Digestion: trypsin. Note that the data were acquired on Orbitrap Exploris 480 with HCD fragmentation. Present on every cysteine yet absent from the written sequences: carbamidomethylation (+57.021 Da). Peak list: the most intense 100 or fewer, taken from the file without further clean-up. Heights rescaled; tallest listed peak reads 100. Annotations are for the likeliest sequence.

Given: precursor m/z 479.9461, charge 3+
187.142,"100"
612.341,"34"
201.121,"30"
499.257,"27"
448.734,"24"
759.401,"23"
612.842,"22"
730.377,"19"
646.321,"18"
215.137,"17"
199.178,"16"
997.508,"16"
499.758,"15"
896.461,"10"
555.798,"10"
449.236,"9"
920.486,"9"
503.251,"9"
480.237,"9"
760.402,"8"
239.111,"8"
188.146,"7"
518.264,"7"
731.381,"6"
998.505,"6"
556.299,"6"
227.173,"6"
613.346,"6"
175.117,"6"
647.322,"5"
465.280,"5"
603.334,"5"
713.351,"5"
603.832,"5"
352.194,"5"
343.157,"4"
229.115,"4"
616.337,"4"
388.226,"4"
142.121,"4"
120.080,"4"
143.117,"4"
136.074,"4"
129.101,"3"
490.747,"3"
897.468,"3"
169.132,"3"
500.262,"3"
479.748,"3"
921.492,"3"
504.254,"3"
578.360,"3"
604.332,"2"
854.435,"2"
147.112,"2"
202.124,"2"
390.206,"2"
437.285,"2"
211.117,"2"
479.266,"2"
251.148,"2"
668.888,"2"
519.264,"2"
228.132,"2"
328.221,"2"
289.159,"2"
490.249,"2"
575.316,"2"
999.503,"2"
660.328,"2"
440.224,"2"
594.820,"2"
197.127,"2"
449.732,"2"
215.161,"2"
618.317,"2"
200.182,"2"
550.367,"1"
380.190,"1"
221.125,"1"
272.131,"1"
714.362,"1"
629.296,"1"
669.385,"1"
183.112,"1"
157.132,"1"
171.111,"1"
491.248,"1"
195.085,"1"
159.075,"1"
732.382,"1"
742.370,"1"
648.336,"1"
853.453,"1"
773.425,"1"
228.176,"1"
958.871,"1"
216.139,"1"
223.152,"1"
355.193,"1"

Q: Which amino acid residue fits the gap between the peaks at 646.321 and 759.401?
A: A gap of 113.080 fits leucine or isoleucine (L/I), residue mass 113.084.

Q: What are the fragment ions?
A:
m/z 175.117: y1
m/z 289.159: y2
m/z 390.206: y3
m/z 518.264: y4
m/z 646.321: y5
m/z 759.401: y6
m/z 896.461: y7
m/z 448.734: y7^2+
m/z 997.508: y8
m/z 499.257: y8^2+
m/z 555.798: y9^2+
m/z 612.341: y10^2+
m/z 668.888: y11^2+
m/z 215.137: b2
m/z 328.221: b3
m/z 272.131: y2-17
m/z 629.296: y5-17
m/z 742.370: y6-17
m/z 440.224: y7-17^2+
m/z 490.249: y8-18^2+
m/z 490.747: y8-17^2+
m/z 603.334: y10-18^2+
m/z 197.127: b2-18
m/z 187.142: a2
m/z 199.178: int. IL-28
m/z 211.117: int. TH-28
m/z 223.152: int. HL-28
m/z 227.173: int. IL
m/z 239.111: int. TH
m/z 251.148: int. HL
m/z 352.194: int. ITH
m/z 465.280: int. LITH
m/z 188.146: a2 iso1
m/z 200.182: int. IL-28 iso1
m/z 216.139: b2 iso1
m/z 228.176: int. IL iso1
m/z 449.236: y7^2+ iso1
m/z 491.248: y8-17^2+ iso1
m/z 499.758: y8^2+ iso1
m/z 500.262: y8^2+ iso2
m/z 519.264: y4 iso1
m/z 556.299: y9^2+ iso1
m/z 603.832: y10-18^2+ iso1
m/z 604.332: y10-18^2+ iso2
m/z 612.842: y10^2+ iso1
m/z 613.346: y10^2+ iso2
m/z 647.322: y5 iso1
m/z 669.385: y11^2+ iso1
m/z 760.402: y6 iso1
m/z 897.468: y7 iso1
m/z 998.505: y8 iso1
m/z 999.503: y8 iso2

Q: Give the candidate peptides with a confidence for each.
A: TILITHLQQTNR
Conf.: 0.99